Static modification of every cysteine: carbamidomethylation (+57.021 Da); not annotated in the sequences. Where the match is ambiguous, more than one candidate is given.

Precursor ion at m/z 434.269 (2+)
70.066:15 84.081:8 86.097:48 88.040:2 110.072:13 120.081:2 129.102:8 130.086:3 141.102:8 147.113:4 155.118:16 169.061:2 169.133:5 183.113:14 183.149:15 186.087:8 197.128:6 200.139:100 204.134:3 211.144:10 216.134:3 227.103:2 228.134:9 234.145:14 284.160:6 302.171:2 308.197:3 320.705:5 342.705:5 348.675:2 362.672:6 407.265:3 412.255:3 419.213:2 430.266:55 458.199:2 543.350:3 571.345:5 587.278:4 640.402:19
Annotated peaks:
mz,ion
200.139,a2
430.266,y4
86.097,L/I immonium
640.402,y6
70.066,P immonium
183.149,internal IP-CO
234.145,y2
211.144,internal IP
228.134,b2
129.102,y1-H2O
84.081,K-NH3 immonium
197.128,internal PV
284.160,internal PVS
169.133,internal PV-CO
320.705,y6^2
147.113,y1
130.086,y1-NH3
412.255,y4-H2O
407.265,internal PIPV
216.134,y2-H2O
543.350,y5
308.197,internal PIP
Possible peptides: {"NIPIPVSK": "99%"}
Modified residues: none; Molecular formula: C40H70N10O11; Calculated mass: 866.5226 Da; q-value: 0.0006; Observed mass: 866.523 Da

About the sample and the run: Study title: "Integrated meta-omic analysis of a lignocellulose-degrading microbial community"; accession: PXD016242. Experimental condition: organism: SEM1b microbial consortium (Ruminiclostridium thermocellum, Coprothermobacter proteolyticus, Methanothermobacter thermautotrophicus and others); material: cells from culture; medium: spruce cellulose medium; time: 23 h. Protein digestion was performed with trypsin. Instrument: Q Exactive (fragmentation by HCD).